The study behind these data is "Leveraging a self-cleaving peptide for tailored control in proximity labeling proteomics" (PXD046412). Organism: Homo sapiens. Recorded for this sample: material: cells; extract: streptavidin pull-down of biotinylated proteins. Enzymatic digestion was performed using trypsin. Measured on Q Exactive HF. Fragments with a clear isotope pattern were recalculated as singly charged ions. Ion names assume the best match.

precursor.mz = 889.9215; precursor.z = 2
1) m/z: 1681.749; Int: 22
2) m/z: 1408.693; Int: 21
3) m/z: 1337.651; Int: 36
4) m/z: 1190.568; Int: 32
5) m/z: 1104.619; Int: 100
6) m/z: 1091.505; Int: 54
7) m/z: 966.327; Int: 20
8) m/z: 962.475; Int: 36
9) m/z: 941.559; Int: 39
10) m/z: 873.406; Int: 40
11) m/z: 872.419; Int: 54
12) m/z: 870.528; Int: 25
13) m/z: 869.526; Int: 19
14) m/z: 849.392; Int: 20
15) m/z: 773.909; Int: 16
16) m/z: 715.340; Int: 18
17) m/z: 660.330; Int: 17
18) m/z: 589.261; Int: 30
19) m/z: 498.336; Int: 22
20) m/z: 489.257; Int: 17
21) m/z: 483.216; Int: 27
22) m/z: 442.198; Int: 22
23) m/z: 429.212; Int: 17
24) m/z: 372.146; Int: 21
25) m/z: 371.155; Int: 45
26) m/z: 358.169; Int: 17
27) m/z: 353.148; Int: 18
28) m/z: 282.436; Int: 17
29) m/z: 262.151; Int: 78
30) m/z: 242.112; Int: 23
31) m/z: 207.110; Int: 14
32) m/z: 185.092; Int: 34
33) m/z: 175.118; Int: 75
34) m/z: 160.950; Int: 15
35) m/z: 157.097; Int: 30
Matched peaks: 157.097 -> a2 | 185.092 -> b2 | 242.112 -> b3 | 353.148 -> b4-18 | 371.155 -> b4 | 442.198 -> b5 | 589.261 -> b6 | 660.330 -> y11-18^2 | 849.392 -> y7 | 962.475 -> y8 | 1091.505 -> y9 | 1190.568 -> y10 | 1337.651 -> y11 | 1408.693 -> y12 | 1681.749 -> y15
Proposed sequence: PSGEAFVELESEEEVK (very strong)
Monoisotopic mass: 1777.8258 Da
Precursor mass error: +1.5 ppm
Intensity explained: 40%
Bond coverage: 9 of 15
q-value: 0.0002
Neutral mass: 1777.828 Da
Stretches of unproven order: E10-K16